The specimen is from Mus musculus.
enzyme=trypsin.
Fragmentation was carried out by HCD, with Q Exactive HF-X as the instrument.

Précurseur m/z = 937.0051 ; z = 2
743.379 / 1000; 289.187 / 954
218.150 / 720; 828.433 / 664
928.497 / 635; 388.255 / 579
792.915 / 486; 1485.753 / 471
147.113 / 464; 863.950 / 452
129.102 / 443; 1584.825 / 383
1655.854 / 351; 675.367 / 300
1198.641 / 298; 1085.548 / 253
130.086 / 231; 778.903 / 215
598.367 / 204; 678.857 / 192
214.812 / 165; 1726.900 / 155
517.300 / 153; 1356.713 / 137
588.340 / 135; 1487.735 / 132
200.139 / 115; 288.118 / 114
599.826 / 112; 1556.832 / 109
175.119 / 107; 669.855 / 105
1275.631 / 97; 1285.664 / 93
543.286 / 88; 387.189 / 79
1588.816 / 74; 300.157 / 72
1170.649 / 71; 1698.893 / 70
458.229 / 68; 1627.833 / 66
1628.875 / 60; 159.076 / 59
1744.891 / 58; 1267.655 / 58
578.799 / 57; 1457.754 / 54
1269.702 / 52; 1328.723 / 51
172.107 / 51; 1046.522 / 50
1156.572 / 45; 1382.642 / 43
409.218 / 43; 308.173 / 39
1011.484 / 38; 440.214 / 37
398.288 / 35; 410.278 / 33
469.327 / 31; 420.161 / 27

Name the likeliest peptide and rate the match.
KRLAETQEEISAEVAAK [0.99]

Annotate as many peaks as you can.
[(129.102, "y1-H2O"), (130.086, "y1-NH3"), (147.113, "y1"), (159.076, "int SA"), (200.139, "y2-H2O"), (218.150, "y2"), (288.118, "int SAE"), (289.187, "y3"), (300.157, "int AEV"), (387.189, "int SAEV"), (388.255, "y4"), (398.288, "b3"), (469.327, "b4"), (517.300, "y5"), (543.286, "b9 2+"), (578.799, "y11-H2O 2+"), (588.340, "y6"), (598.367, "b5"), (599.826, "b10 2+"), (669.855, "b12-H2O 2+"), (675.367, "y7"), (678.857, "b12 2+"), (743.379, "b13 2+"), (792.915, "b14 2+"), (828.433, "b15 2+"), (863.950, "b16 2+"), (928.497, "precursor-NH3 2+"), (1046.522, "y10"), (1085.548, "b9"), (1156.572, "y11-H2O"), (1170.649, "a10"), (1198.641, "b10"), (1267.655, "b11-H2O"), (1275.631, "y12"), (1285.664, "b11"), (1328.723, "a12"), (1356.713, "b12"), (1457.754, "a13"), (1485.753, "b13"), (1556.832, "a14"), (1584.825, "b14"), (1588.816, "y15"), (1655.854, "b15"), (1698.893, "a16"), (1726.900, "b16"), (1744.891, "y16")]

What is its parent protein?
Putative RNA-binding protein Luc7-like 2 (Luc7l2, Q7TNC4), residues 106 to 122.

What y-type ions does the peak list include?
y1, y2, y3, y4, y5, y6, y7, y10, y12, y15 and y16.

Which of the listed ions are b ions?
b3, b4, b5, b9, b10, b11, b12, b13, b14, b15 and b16.